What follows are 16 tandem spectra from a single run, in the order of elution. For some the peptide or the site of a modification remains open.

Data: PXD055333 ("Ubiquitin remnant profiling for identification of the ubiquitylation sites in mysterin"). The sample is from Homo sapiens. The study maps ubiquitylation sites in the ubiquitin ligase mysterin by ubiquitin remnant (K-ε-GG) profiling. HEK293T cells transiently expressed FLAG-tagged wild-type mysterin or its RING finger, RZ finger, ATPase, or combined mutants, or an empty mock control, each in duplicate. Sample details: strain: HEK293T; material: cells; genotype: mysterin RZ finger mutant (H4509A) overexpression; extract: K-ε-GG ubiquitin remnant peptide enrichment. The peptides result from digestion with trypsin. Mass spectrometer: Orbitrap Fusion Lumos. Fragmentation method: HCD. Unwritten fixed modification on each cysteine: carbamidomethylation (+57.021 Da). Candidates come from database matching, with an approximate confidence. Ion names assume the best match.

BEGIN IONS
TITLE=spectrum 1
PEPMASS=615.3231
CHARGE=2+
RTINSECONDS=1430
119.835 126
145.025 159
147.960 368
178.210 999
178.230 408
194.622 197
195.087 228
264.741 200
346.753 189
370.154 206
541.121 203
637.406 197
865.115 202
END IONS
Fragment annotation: 195.087 is b2
Potential peptides:
#1 GHYK[GG]GQQIGK: about even, 40%
#2 GHYKGQQIGK[GG]: less likely, 20%
#3 something else: about even, 40%

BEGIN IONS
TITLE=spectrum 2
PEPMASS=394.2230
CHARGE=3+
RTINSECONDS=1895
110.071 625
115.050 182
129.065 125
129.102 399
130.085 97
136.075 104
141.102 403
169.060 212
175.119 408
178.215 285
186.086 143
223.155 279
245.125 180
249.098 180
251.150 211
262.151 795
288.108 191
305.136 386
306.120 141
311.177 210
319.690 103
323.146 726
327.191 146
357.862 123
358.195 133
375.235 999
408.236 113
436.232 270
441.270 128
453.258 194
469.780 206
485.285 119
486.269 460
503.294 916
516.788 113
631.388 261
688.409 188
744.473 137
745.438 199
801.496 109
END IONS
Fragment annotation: 110.071 is imm(H) | 169.060 is b2-NH3 | 175.119 is y1 | 186.086 is b2 | 223.155 is int. HI-CO | 245.125 is y2-NH3 | 251.150 is int. HI | 262.151 is y2 | 305.136 is b3-H2O | 306.120 is b3-NH3 | 323.146 is b3 | 375.235 is y3 | 408.236 is a4 | 436.232 is b4 | 485.285 is y4-H2O | 486.269 is y4-NH3 | 503.294 is y4 | 745.438 is y5
Potential peptides:
#1 GQHIK[GG]QLSR: almost certain, 99%

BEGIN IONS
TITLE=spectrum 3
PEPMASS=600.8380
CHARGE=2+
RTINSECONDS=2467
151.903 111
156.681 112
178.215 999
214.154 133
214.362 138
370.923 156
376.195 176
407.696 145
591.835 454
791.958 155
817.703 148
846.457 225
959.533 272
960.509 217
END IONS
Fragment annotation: 214.154 is a2 | 376.195 is y3 | 591.835 is prec-H2O^2 | 846.457 is y6 | 959.533 is y7
Potential peptides:
#1 QILEK[GG]VNSR: highly likely, 90%

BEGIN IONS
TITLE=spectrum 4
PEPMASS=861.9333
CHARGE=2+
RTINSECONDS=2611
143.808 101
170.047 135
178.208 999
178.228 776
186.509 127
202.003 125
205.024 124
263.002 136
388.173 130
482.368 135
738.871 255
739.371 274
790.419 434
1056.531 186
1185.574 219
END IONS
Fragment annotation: 738.871 is y10^2 | 739.371 is y10^2 isotope | 790.419 is y5 | 1056.531 is y7 | 1185.574 is y8
Potential peptides:
#1 FVYKEEHPFEK[GG]R: highly likely, 90%

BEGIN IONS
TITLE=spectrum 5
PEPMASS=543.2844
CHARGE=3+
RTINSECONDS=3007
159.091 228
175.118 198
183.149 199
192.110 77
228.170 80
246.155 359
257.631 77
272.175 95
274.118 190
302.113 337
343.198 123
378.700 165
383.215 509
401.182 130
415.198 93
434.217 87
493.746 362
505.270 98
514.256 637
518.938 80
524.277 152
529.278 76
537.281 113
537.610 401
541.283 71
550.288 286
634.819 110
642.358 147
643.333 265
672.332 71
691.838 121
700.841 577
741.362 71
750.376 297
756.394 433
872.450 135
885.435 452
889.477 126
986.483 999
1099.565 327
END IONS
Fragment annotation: 159.091 is imm(W) | 175.118 is y1 | 192.110 is y3^2 | 228.170 is b2 | 246.155 is y2 | 257.631 is y4^2 | 274.118 is int. DW-CO | 302.113 is int. DW | 343.198 is b3 | 378.700 is y5^2 | 383.215 is y3 | 401.182 is int. VDW | 415.198 is int. DWL | 434.217 is y6-H2O^2 | 493.746 is y7^2 | 514.256 is y4 | 529.278 is b4 | 537.281 is prec-H2O^3 | 537.610 is prec-NH3^3 | 541.283 is y8-H2O^2 | 550.288 is y8^2 | 634.819 is y9-NH3^2 | 642.358 is b5 | 643.333 is y9^2 | 700.841 is y10^2 | 741.362 is y11-H2O^2 | 750.376 is y11^2 | 756.394 is y5 | 872.450 is b7 | 885.435 is y6 | 986.483 is y7 | 1099.565 is y8
Potential peptides:
#1 KVDWLTEK[GG]MHAR: almost certain, 99%

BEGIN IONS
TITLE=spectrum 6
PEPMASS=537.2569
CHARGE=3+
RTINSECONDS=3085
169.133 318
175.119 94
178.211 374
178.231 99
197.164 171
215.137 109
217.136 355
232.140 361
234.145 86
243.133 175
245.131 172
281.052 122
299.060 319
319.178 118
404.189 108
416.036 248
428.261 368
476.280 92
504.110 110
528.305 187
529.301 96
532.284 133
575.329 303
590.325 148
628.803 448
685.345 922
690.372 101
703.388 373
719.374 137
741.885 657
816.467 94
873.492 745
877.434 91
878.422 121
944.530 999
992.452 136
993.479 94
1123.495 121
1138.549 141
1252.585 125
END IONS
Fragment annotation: 217.136 is a2 | 234.145 is y2 | 245.131 is b2 | 476.280 is y3 | 590.325 is y4 | 719.374 is y5 | 877.434 is y7 | 992.452 is y8 | 1123.495 is y9
Potential peptides:
#1 LMIEMDGTENK[GG]SK: highly likely, 90%

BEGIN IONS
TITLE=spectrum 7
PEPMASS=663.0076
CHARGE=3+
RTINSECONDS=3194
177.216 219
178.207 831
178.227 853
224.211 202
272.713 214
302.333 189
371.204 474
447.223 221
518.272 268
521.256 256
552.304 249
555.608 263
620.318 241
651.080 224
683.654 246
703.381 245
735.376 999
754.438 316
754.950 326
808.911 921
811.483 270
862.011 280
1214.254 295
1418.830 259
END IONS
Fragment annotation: 371.204 is b3 | 447.223 is y4-NH3 | 518.272 is b4 | 620.318 is y15^3 | 735.376 is y13^2 | 808.911 is y14^2
Potential peptides:
#1 AGK[GG]FPSLLTHNENM[Oxidation]VAK: about even, 60%
#2 something else: about even, 40%

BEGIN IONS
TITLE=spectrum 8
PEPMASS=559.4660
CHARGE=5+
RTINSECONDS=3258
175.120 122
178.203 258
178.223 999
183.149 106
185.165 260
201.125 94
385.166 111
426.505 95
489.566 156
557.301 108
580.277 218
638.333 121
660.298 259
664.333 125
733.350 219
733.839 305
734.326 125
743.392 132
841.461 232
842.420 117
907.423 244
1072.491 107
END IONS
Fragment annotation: 175.120 is y1 | 580.277 is y10^2 | 660.298 is y11^2 | 664.333 is b11^2 | 733.839 is y12^2
Potential peptides:
#1 GFHPHSK[GG]DPPLFCSCSHVTVVDR: about even, 60%
#2 something else: about even, 40%

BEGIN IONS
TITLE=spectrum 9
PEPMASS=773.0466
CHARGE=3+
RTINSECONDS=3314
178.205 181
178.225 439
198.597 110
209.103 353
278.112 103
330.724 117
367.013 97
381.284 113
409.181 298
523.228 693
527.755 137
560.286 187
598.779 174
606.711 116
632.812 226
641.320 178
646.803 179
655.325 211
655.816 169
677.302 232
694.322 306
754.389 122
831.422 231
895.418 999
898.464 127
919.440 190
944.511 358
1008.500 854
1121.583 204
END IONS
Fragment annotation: 209.103 is b2 | 278.112 is int. YN | 409.181 is b4 | 523.228 is b5 | 560.286 is int. PGK[GG]Y | 598.779 is b10^2 | 646.803 is b11-NH3^2 | 655.325 is b11^2 | 677.302 is b7 | 831.422 is y8-CH4SO | 895.418 is y8 | 919.440 is b8 | 944.511 is y9-CH4SO | 1008.500 is y9 | 1121.583 is y10
Potential peptides:
#1 HAAENPGK[GG]YNILGTNTIM[Oxidation]DK: highly likely, 90%

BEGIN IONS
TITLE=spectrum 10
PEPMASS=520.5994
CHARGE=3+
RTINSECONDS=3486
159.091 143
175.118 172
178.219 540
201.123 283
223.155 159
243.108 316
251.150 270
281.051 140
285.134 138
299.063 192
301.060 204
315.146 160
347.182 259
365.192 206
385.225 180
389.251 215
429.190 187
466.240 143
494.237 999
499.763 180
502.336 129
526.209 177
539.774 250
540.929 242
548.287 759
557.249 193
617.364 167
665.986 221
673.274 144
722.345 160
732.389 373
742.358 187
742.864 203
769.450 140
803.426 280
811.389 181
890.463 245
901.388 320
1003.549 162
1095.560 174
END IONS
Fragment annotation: 159.091 is imm(W) | 243.108 is b2 | 389.251 is y2 | 429.190 is b3 | 502.336 is y3 | 557.249 is b4 | 617.364 is y4 | 732.389 is y5 | 803.426 is y6 | 890.463 is y7 | 1003.549 is y8
Potential peptides:
#1 NQWQLSADDLK[GG]K: highly likely, 95%
#2 NQWQLSADDLKK[GG]: less likely, 5%

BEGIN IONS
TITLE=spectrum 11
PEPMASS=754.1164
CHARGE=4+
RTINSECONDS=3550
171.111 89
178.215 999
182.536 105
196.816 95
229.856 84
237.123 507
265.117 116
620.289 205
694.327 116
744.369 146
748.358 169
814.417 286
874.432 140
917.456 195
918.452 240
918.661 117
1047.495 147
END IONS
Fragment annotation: 237.123 is a2 | 265.117 is b2 | 620.289 is y5 | 748.358 is y6 | 814.417 is y13^2 | 918.452 is y8 | 1047.495 is y9
Potential peptides:
#1 TYEEGLKHEANNPQLK[GG]EGLQNMEAR: about even, 45%
#2 TYEEGLK[GG]HEANNPQLKEGLQNMEAR: less likely, 15%
#3 something else: about even, 40%

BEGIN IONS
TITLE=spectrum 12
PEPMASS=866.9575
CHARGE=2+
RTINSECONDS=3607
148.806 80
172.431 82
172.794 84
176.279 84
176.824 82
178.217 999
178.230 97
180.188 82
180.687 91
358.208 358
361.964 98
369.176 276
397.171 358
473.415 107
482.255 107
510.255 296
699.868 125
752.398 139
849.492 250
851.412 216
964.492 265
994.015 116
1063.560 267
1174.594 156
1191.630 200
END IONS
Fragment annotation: 752.398 is b6-NH3 | 851.412 is y9 | 964.492 is y10 | 1063.560 is y11 | 1174.594 is y12-NH3 | 1191.630 is y12
Potential peptides:
#1 DLAK[GG]QVLSGSGESVTK: highly likely, 90%

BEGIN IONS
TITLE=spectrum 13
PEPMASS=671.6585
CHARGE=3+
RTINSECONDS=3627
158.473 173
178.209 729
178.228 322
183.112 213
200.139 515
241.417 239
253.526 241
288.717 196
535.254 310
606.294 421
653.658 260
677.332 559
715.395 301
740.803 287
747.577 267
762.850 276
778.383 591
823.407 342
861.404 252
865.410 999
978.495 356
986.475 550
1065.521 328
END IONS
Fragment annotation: 200.139 is a2 | 535.254 is y4 | 606.294 is y5 | 677.332 is y6 | 778.383 is y7 | 865.410 is y8 | 978.495 is y9 | 1065.521 is y10
Potential peptides:
#1 QVFDSK[GG]ESLSTAAECVK: highly likely, 90%

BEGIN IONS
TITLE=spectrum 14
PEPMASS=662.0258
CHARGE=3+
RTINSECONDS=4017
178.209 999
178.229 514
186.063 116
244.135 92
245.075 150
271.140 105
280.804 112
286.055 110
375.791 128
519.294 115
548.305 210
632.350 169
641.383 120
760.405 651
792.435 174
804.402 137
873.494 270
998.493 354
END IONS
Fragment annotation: 632.350 is y4 | 760.405 is y6 | 873.494 is y7 | 998.493 is b8
Potential peptides:
#1 EQHIETFLILGASQK[GG]R: highly likely, 90%

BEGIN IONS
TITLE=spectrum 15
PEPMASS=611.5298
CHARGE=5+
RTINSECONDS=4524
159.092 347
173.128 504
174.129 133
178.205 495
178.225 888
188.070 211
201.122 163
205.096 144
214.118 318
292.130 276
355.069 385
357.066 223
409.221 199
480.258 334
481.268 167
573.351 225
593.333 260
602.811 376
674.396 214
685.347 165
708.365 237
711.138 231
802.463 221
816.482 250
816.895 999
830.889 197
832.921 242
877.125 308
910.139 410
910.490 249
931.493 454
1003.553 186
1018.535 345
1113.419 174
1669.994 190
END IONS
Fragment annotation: 214.118 is b2 | 409.221 is y3 | 480.258 is y4 | 593.333 is y5 | 708.365 is y6 | 931.493 is b24^3 | 1018.535 is prec^3
Potential peptides:
#1 VNLVSGHVK[GG]TQLIAHDKEVYDIAFSR: about even, 40%
#2 VNLVSGHVKTQLIAHDK[GG]EVYDIAFSR: less likely, 20%
#3 something else: about even, 40%

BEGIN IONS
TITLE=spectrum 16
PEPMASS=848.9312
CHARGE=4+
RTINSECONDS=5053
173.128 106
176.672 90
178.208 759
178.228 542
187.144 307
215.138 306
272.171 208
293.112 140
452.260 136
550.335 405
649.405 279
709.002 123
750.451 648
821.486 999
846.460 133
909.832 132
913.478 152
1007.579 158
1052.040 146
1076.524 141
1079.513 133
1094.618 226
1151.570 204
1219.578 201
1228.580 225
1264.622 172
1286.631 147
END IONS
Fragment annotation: 187.144 is a2 | 215.138 is b2 | 293.112 is int. YE | 550.335 is y4 | 649.405 is y5 | 750.451 is y6 | 821.486 is y7 | 1007.579 is y9 | 1076.524 is b18^2 | 1094.618 is y10 | 1228.580 is b21-NH3^2 | 1286.631 is b22^2
Potential peptides:
#1 TLYEVKSENLGQGDK[GG]PDYFSSVATVVYLR: about even, 50%
#2 TLYEVK[GG]SENLGQGDKPDYFSSVATVVYLR: about even, 40%